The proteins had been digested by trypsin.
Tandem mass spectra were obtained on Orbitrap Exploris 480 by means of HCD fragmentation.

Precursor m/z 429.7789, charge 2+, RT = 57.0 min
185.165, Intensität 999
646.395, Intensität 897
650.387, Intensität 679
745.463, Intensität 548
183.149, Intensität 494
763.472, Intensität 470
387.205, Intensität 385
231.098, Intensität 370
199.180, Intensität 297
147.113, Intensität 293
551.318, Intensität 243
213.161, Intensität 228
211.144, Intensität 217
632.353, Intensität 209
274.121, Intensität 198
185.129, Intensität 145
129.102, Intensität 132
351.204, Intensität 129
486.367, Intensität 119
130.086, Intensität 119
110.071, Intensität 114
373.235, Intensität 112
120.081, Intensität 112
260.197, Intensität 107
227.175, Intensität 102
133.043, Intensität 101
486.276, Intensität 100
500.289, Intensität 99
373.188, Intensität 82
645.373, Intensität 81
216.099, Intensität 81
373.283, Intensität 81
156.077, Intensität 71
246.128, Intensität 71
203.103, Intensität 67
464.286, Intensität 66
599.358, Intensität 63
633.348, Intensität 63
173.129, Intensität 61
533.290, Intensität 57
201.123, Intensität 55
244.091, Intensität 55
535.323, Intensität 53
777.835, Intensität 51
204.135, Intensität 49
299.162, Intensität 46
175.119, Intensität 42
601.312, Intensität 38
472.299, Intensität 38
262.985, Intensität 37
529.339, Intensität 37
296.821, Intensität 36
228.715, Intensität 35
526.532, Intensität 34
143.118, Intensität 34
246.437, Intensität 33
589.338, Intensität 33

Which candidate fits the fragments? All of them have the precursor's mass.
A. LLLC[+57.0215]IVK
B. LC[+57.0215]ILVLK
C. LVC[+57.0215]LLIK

C - LVC[+57.0215]LLIK.

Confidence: almost certain, 98%
Interpreted peaks: y1-H2O = 129.102, y1-NH3 = 130.086, immonium C(cam) = 133.043, y1 = 147.113, a2 = 185.165, b2 = 213.161, y2 = 260.197, b3 = 373.188, y6^2 = 373.235, y3 = 373.283, internal C[+57.0215]LL = 387.205, b4 = 486.276, y4 = 486.367, internal C[+57.0215]LLI = 500.289, b5 = 599.358, y5 = 646.395, y6 = 745.463